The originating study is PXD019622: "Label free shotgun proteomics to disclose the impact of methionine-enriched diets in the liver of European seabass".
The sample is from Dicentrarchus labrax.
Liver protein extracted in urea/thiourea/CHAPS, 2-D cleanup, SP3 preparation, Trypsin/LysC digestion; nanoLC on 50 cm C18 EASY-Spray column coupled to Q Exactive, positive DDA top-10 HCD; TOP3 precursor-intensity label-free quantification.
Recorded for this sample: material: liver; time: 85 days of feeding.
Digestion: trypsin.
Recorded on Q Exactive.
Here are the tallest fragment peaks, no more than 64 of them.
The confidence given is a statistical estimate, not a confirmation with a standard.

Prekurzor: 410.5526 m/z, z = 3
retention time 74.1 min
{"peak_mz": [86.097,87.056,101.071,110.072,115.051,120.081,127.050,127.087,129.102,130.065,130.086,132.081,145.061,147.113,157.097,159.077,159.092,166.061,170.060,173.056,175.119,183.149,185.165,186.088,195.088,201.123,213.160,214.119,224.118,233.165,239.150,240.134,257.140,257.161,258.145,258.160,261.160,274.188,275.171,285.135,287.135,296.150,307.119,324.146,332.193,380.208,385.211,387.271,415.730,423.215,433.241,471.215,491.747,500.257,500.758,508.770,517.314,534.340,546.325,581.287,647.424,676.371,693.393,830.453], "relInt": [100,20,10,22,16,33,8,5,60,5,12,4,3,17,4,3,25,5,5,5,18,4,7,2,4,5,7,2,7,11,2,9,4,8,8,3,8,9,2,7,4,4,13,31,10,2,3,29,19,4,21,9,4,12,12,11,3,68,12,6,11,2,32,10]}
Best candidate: GGVWHFLTGQK, probability 99%
Modified residues: none
Monoisotopic mass: 1228.6353 Da
Explained intensity: 69%
Cleavages seen: 9 of 10
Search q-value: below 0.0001
Measured neutral mass: 1228.636 Da
Residues the ladder does not order: none
Peak labels:
ion	m/z
imm(L/I)	86.10
a2	87.06
imm(Q)	101.07
imm(H)	110.07
b2	115.05
imm(F)	120.08
y1-H2O	129.10
y1-NH3	130.09
y1	147.11
GV internal	157.10
TG internal	159.08
imm(W)	159.09
GQ internal	186.09
b3	214.12
FL-CO internal	233.17
HF-CO internal	257.14
y2-H2O	257.16
y2-NH3	258.15
FL internal	261.16
y2	275.17
HF internal	285.14
TGQ internal	287.14
WH-CO internal	296.15
WH internal	324.15
y3	332.19
y7++	415.73
VWH internal	423.22
y4	433.24
WHF internal	471.22
y8-NH3++	500.26
y8-NH3++ iso1	500.76
y8++	508.77
y5	546.33
y6-NH3	676.37
y6	693.39
y7	830.45